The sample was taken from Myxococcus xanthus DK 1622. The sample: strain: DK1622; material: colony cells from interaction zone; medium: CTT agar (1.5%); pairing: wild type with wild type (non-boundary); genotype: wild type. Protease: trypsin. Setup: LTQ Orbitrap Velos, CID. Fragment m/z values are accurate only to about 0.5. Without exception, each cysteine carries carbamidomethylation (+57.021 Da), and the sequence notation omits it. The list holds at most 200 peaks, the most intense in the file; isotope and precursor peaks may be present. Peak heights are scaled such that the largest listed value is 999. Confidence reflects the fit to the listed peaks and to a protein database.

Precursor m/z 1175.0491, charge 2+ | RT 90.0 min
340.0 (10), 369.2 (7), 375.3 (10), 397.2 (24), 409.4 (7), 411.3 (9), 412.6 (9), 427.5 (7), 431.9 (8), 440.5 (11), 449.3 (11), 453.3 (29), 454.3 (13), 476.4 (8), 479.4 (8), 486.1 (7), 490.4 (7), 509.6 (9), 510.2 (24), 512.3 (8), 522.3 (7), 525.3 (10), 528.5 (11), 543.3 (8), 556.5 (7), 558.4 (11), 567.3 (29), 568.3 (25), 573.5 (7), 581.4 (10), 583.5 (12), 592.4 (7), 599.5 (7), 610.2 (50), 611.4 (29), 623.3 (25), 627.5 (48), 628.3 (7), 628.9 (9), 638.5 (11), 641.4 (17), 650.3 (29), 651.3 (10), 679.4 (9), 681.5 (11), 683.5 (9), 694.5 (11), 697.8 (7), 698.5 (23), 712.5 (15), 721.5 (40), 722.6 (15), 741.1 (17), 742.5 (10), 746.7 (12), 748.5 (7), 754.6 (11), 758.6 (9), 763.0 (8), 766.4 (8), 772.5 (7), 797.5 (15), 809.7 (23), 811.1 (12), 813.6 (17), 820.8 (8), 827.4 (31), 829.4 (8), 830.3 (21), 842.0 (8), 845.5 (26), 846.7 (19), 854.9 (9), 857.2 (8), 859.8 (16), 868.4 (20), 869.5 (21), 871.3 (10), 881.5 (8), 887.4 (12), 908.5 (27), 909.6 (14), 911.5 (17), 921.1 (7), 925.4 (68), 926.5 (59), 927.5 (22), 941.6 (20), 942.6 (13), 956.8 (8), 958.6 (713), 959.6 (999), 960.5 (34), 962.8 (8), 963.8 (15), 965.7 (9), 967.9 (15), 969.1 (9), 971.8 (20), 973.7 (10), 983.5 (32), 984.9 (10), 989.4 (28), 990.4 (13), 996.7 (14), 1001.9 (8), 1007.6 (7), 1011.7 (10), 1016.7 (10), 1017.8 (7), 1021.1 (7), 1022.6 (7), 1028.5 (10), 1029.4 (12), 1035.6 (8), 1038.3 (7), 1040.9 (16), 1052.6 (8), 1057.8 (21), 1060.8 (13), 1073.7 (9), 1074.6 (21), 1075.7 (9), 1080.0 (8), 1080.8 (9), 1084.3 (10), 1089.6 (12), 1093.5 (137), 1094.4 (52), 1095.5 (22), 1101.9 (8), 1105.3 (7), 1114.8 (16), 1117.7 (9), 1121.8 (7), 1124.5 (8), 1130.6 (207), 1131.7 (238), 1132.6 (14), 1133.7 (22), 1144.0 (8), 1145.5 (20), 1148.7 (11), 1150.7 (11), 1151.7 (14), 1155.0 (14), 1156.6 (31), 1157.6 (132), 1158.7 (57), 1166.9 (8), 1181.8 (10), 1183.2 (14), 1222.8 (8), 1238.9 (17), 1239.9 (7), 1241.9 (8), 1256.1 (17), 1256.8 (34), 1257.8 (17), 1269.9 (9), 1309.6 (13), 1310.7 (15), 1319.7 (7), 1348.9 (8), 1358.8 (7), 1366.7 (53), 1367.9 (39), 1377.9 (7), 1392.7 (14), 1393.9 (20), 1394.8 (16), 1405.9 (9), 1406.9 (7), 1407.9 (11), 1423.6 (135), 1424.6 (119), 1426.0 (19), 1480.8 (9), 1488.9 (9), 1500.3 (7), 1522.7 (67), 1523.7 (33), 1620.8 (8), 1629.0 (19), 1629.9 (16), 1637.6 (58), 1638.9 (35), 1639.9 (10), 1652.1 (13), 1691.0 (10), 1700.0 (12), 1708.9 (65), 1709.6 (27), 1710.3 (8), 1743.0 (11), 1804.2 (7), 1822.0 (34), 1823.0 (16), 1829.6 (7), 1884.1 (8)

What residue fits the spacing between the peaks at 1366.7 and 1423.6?
Observed 56.9, residue mass 57.0, matched to glycine (G).

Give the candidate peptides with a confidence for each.
EGDLLLADVGGESPAGFACDVTR (almost certain, 99%)

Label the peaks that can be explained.
- b(4)-H2O, 397.2
- b(5)-H2O, 510.2
- b(6)-H2O, 623.3
- y(5), 650.3
- y(5) 13C, 651.3
- y(6), 721.5
- y(6) 13C, 722.6
- b(8), 827.4
- y(7), 868.4
- y(8), 925.4
- b(10), 983.5
- y(10), 1093.5
- y(10) 13C, 1094.4
- b(13), 1256.8
- b(13) 13C, 1257.8
- y(13), 1366.7
- y(13) 13C, 1367.9
- y(14), 1423.6
- y(15), 1522.7
- y(15) 13C, 1523.7
- y(16), 1637.6
- y(17), 1708.9
- y(18), 1822.0
- y(18) 13C, 1823.0

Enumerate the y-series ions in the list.
y5, y6, y7, y8, y10, y13, y14, y15, y16, y17 and y18.

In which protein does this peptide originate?
Xaa-Pro aminopeptidase (redG, Q5U9F9), residues 239 to 261 (not unique: other genes encoding it, 2).

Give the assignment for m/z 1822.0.
For m/z 1822.0, the assignment is y(18): the last 18 residues (LADVGGESPAGFACDVTR), charge 1+.

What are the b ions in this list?
b8, b10 and b13.